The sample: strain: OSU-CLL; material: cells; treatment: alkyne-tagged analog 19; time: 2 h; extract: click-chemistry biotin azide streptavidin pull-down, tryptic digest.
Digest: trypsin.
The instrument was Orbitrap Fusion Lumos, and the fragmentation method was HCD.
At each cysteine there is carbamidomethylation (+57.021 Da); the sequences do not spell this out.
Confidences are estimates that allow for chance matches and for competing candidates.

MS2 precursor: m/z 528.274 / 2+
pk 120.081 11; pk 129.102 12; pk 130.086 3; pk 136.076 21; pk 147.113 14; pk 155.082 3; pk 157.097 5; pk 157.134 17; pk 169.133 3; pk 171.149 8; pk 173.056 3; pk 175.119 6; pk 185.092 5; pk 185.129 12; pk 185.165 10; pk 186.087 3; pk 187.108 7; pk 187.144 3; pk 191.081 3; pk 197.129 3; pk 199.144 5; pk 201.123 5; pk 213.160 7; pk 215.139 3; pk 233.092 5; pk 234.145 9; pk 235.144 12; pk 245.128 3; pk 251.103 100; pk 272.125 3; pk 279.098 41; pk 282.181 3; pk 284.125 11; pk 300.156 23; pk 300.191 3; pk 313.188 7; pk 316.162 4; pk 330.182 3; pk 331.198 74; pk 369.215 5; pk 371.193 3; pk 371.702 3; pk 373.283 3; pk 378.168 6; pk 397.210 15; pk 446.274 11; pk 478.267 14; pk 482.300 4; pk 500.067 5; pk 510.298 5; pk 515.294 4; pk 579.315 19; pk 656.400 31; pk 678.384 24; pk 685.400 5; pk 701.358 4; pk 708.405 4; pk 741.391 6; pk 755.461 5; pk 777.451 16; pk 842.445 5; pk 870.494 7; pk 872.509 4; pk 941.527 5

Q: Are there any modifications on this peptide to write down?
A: No, nothing to report.

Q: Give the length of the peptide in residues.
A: 9 residues in total.

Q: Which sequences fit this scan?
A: DYVVTFPSK
Confidence: secure, 99%

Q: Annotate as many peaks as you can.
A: 120.081 [Imm-F] | 129.102 [y1-18] | 130.086 [y1-17] | 136.076 [Imm-Y] | 147.113 [y1] | 157.097 [int PS-28] | 171.149 [int VV-28] | 185.092 [int PS] | 199.144 [int VV] | 201.123 [int VT] | 234.145 [y2] | 245.128 [int FP] | 251.103 [a2] | 279.098 [b2] | 282.181 [int VVT-18] | 300.191 [int VVT] | 313.188 [y3-18] | 331.198 [y3] | 378.168 [b3] | 478.267 [y4] | 579.315 [y5] | 678.384 [y6] | 777.451 [y7]

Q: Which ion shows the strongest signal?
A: The annotation at m/z 251.103 is a2, which stands for the first 2 residues (DY), charge 1+, minus CO.

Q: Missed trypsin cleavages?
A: None present.

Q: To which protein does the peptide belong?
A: DIS3-like exonuclease 1 (DIS3L, Q8TF46), residues 344 to 352.